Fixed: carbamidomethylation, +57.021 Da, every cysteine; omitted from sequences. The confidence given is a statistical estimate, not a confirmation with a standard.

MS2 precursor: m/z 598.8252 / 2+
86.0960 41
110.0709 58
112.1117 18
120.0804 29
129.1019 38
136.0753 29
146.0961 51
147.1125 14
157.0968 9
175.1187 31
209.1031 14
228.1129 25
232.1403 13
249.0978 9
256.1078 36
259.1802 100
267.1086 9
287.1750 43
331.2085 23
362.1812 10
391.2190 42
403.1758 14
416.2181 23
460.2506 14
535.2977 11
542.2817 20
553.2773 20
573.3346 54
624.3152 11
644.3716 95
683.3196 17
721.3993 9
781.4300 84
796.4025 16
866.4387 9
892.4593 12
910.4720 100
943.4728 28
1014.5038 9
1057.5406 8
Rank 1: (+26.02)-IFEHALEVGR (highly likely, 85%) or something unlisted (less likely, 15%)
Mods: an acetaldehyde adduct on the N-terminus; Theoretical neutral mass: 1195.6350 Da; Precursor mass error: +0.7 ppm; Intensity explained: 76%
Explained peaks:
- y1, 175.1187
- y2, 232.1403
- y3, 331.2085
- y4, 460.2506
- y5, 573.3346
- y6, 644.3716
- y7, 781.4300
- y7^2, 391.2190
- y8, 910.4720
- y9, 1057.5406
- b2, 287.1750
- b3, 416.2181
- b4, 553.2773
- b5, 624.3152
- b7, 866.4387
- y8-H2O, 892.4593
- a1, 112.1117
- a2, 259.1802
- int(VG-CO), 129.1019
- int(VG), 157.0968
- int(HA), 209.1031
- int(EH-H2O), 249.0978
- int(EH), 267.1086
- imm L/I, 86.0960
- imm H, 110.0709
- imm F, 120.0804

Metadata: This sample is of Prevotella intermedia ATCC 25611 = DSM 20706 origin. Recorded for this sample: strain: ATCC 25611; medium: brain-heart infusion and tryptic soy broth with hemin, vitamin K and cysteine; time: 24 h growth. Enzymatic digestion was performed using trypsin. Spectra were acquired on Orbitrap Fusion Lumos.